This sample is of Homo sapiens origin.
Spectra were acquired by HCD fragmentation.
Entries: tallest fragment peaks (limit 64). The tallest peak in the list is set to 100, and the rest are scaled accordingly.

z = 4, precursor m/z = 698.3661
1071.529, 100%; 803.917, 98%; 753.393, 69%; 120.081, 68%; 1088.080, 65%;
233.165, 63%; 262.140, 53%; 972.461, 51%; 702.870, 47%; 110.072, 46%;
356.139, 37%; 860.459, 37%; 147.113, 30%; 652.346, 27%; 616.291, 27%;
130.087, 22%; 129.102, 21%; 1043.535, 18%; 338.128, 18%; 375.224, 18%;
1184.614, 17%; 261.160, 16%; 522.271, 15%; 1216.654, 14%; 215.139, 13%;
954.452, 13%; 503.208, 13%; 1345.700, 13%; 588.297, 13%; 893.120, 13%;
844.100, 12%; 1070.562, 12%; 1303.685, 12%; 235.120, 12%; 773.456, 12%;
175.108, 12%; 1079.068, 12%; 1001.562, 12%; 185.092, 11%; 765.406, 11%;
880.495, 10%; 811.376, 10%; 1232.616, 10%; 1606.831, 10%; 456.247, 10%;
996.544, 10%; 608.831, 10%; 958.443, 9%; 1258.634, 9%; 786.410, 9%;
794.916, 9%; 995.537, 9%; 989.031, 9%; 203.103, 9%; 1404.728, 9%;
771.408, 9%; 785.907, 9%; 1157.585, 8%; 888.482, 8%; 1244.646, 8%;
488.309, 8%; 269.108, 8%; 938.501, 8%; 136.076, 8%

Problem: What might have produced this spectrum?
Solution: {"LFSMHPTTGVITTTSSQLDRELIDK": 0.99}

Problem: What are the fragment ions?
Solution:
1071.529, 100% [b10]; 803.917, 98% [y14²⁺]; 753.393, 69% [y13²⁺]; 120.081, 68% [imm(F)]; 1088.080, 65% [y20²⁺];
233.165, 63% [a2]; 262.140, 53% [y2]; 972.461, 51% [b9]; 702.870, 47% [y12²⁺]; 110.072, 46% [imm(H)];
356.139, 37% [internal-SMH]; 860.459, 37% [y15²⁺]; 147.113, 30% [y1]; 652.346, 27% [y11²⁺]; 616.291, 27% [b5];
130.087, 22% [y1-NH3]; 129.102, 21% [y1-H2O]; 1043.535, 18% [a10]; 338.128, 18% [internal-SMH-H2O]; 375.224, 18% [y3];
1184.614, 17% [b11]; 261.160, 16% [b2]; 522.271, 15% [n/a]; 1216.654, 14% [y10]; 215.139, 13% [internal-IT];
954.452, 13% [b9-H2O]; 503.208, 13% [internal-FSMH]; 1345.700, 13% [n/a]; 588.297, 13% [a5]; 893.120, 13% [y24³⁺];
844.100, 12% [y23³⁺]; 1070.562, 12% [n/a]; 1303.685, 12% [y11]; 235.120, 12% [internal-HP]; 773.456, 12% [y6];
175.108, 12% [internal-TT-CO]; 1079.068, 12% [y20-H2O²⁺]; 1001.562, 12% [y8]; 185.092, 11% [internal-TT-H2O]; 765.406, 11% [n/a];
880.495, 10% [n/a]; 811.376, 10% [n/a]; 1232.616, 10% [n/a]; 1606.831, 10% [y14]; 456.247, 10% [internal-PTTGV];
996.544, 10% [n/a]; 608.831, 10% [y10²⁺]; 958.443, 9% [n/a]; 1258.634, 9% [n/a]; 786.410, 9% [n/a];
794.916, 9% [y14-H2O²⁺]; 995.537, 9% [n/a]; 989.031, 9% [y18²⁺]; 203.103, 9% [internal-TT]; 1404.728, 9% [y12];
771.408, 9% [y21³⁺]; 785.907, 9% [n/a]; 1157.585, 8% [n/a]; 888.482, 8% [y7]; 1244.646, 8% [n/a];
488.309, 8% [y4]; 269.108, 8% [internal-MH]; 938.501, 8% [y17²⁺]; 136.076, 8% [n/a]

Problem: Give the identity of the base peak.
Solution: m/z 1071.529: b10, the first 10 residues (LFSMHPTTGV), charge 1+.

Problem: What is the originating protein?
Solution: Desmocollin-2 (DSC2, Q02487), residues 294 to 318.